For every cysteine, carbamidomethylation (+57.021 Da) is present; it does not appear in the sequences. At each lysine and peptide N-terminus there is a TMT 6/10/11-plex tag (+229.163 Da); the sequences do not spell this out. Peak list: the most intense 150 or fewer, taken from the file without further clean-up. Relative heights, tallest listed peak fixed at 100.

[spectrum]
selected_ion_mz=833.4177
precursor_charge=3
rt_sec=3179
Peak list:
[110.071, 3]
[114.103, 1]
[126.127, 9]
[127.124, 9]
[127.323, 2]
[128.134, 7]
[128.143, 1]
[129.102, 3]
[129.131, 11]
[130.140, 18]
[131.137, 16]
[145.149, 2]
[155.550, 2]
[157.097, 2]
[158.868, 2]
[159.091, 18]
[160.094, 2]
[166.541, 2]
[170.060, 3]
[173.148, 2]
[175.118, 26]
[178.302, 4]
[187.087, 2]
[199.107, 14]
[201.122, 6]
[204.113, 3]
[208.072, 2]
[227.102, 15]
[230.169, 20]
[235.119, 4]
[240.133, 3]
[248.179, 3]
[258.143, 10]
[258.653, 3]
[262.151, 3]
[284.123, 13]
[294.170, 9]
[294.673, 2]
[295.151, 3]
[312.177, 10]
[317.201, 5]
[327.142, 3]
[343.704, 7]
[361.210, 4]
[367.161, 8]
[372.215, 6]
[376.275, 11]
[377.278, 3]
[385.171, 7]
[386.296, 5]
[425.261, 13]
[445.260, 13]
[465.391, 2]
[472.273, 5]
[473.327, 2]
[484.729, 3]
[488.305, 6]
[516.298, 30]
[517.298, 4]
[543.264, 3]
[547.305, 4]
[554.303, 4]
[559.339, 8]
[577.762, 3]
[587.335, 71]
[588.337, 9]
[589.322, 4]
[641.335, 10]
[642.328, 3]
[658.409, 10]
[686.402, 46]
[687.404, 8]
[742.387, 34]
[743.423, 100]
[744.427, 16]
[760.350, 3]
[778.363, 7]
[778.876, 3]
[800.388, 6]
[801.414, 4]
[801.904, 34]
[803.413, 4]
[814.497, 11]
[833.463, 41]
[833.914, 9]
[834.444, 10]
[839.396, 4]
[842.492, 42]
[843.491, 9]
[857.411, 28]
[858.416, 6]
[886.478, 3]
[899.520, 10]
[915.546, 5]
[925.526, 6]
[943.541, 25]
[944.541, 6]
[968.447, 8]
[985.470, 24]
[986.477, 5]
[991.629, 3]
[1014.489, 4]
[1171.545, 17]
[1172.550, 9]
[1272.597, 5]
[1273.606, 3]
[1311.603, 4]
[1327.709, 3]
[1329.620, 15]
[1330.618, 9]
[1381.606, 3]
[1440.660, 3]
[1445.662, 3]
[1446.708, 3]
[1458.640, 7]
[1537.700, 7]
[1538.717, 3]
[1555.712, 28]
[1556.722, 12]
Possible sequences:
#1 SQAAVGVTPEGTWQDTSELHR | very strong
Mods: only the fixed ones
Molecular formula: C104[13C]4H169N30[15N]O37
Calculated mass: 2497.2400 Da
Mass error: -3.5 ppm
Explained intensity: 77%
Bond coverage: 19 of 20
Organism: Mus musculus
Measured neutral mass: 2497.231 Da
Residues the ladder does not order: P9-E10
Peaks accounted for: immonium H (110.071) | tag reporter (126.127) | tag reporter (127.124) | tag reporter (128.134) | int(VG-28) (129.102) | tag reporter (129.131) | tag reporter (130.140) | tag reporter (131.137) | int(VG) (157.097) | immonium W (159.091) | immonium W M+1 (160.094) | y1 (175.118) | int(TP) (199.107) | int(VT) (201.122) | int(PE) (227.102) | intact tag (230.169) | int(GVT-18) (240.133) | int(GVT) (258.143) | int(PEG) (284.123) | y2-17 (295.151) | y2 (312.177) | b1 (317.201) | int(TPEG) (385.171) | y3 (425.261) | b2 (445.260) | y8-17^2 (484.729) | a3 (488.305) | b3 (516.298) | b3 M+1 (517.298) | y4 (554.303) | a4 (559.339) | y9-17^2 (577.762) | b4 (587.335) | b4 M+1 (588.337) | y5 (641.335) | a5 (658.409) | b5 (686.402) | b5 M+1 (687.404) | y6 (742.387) | b6 (743.423) | b6 M+1 (744.427) | y13^2 (778.363) | a7 (814.497) | y7-18 (839.396) | b7 (842.492) | b7 M+1 (843.491) | y7 (857.411) | y7 M+1 (858.416) | a8 (915.546) | b8-18 (925.526) | b8 (943.541) | b8 M+1 (944.541) | y8-17 (968.447) | y8 (985.470) | y8 M+1 (986.477) | y9 (1171.545) | y9 M+1 (1172.550) | y10 (1272.597) | y10 M+1 (1273.606) | y11-18 (1311.603) | b12 (1327.709) | y11 (1329.620) | y11 M+1 (1330.618) | y12-18 (1440.660) | y13-18 (1537.700) | y13 (1555.712) | y13 M+1 (1556.722)

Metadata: Species in the dataset: Homo sapiens and Mus musculus. Sample conditions: method: TMT isobaric labelling, high pH reversed-phase fractionation, nanoLC-MS/MS DDA; fraction: fraction 7. The digesting enzyme was trypsin. MS/MS fragmentation: HCD.